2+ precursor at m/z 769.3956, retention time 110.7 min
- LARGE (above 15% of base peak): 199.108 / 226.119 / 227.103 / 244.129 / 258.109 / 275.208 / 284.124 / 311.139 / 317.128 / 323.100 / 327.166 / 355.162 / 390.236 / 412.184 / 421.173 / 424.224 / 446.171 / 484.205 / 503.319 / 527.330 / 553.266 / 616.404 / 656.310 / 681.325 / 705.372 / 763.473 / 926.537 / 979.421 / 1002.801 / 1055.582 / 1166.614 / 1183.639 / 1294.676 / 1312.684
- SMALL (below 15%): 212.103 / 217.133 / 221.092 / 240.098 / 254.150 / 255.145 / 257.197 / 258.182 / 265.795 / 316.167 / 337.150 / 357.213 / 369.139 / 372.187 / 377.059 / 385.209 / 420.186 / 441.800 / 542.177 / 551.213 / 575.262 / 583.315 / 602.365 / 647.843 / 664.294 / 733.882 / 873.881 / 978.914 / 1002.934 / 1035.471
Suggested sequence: AGPEQEYFLIDKK
Posterior probability: 0.99
Formula: C71H108N16O22
Precursor mass error: -3.7 ppm
Intensity explained: 74%
Backbone bonds with an ion: 11 of 12
Cleavage: one end was not made by the enzyme
Peak annotations:
275.21 → y2
227.10 → internal-PE
926.54 → y7
390.24 → y3
1055.58 → y8
226.12 → b3
355.16 → b4
244.13 → internal-DK
705.37 → y11 2+
1183.64 → y9
199.11 → internal-PE-CO
763.47 → y6
1312.68 → y10
284.12 → internal-GPE
503.32 → y4
616.40 → y5
311.14 → internal-YF
1166.61 → y9-NH3
484.21 → internal-PEQE
424.22 → internal-YFL
421.17 → internal-QEY
412.18 → internal-GPEQ
553.27 → internal-EYFL
327.17 → a4
258.11 → internal-EQ
1294.68 → y10-H2O
733.88 → y12 2+
337.15 → b4-H2O
357.21 → internal-IDK
583.32 → y9-H2O 2+
1035.47 → b9
240.10 → internal-EQ-H2O
258.18 → y2-NH3
647.84 → y10-H2O 2+
257.20 → y2-H2O

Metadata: The biological material was derived from Chlorobaculum tepidum TLS. The sample: material: whole cell lysate; time: 40 hours post incubation. The digesting enzyme was trypsin. Method used for fragmentation: HCD.